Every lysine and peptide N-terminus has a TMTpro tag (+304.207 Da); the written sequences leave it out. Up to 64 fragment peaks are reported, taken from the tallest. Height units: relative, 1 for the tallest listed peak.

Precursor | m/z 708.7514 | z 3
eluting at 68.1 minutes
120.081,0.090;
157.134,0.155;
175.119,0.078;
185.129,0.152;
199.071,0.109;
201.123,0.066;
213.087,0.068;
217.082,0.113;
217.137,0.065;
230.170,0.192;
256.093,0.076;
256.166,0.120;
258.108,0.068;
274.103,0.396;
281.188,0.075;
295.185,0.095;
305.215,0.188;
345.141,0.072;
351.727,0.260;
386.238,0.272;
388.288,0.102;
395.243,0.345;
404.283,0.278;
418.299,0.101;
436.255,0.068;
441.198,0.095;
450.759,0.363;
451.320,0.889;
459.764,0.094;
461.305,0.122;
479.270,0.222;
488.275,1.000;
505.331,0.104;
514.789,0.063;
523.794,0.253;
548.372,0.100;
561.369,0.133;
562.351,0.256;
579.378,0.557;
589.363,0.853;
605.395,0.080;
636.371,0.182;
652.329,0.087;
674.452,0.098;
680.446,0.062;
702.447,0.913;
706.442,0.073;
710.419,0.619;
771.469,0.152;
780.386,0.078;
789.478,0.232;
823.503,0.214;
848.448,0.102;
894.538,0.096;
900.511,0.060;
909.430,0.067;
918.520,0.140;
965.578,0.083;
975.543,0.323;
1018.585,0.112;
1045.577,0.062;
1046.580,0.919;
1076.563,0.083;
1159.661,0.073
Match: VGQLSEGAIAAIMQK, 99%
Calculated mass: 2123.2270 Da; Error: +2.5 ppm; Share of listed intensity explained: 63%; Cleavages seen: 14 of 14; Species: Homo sapiens; Observed mass: 2123.232 Da; Order not fixed by the main ion series: none
Peak labels: [(157.134, "int(AI-CO)"), (185.129, "int(AI)"), (199.071, "int(SE-H2O)"), (201.123, "int(LS)"), (217.082, "int(SE)"), (256.093, "int(SEG-H2O)"), (256.166, "int(AIA)"), (258.108, "int(EGA)"), (274.103, "int(SEG)"), (305.215, "tag ion"), (345.141, "int(SEGA)"), (404.283, "b1"), (451.320, "y1"), (461.305, "b2"), (561.369, "a3"), (562.351, "y2-NH3"), (579.378, "y2"), (589.363, "b3"), (674.452, "a4"), (702.447, "b4"), (710.419, "y3"), (771.469, "b5-H2O"), (789.478, "b5"), (823.503, "y4"), (894.538, "y5"), (900.511, "b6-H2O"), (918.520, "b6"), (965.578, "y6"), (975.543, "b7"), (1018.585, "a8"), (1046.580, "b8"), (1159.661, "b9")]

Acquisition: Source organism: Homo sapiens. Sample details: strain: LNCaP; material: nuclear lysate. The digestion used trypsin. Acquired on Orbitrap Exploris 480 with HCD.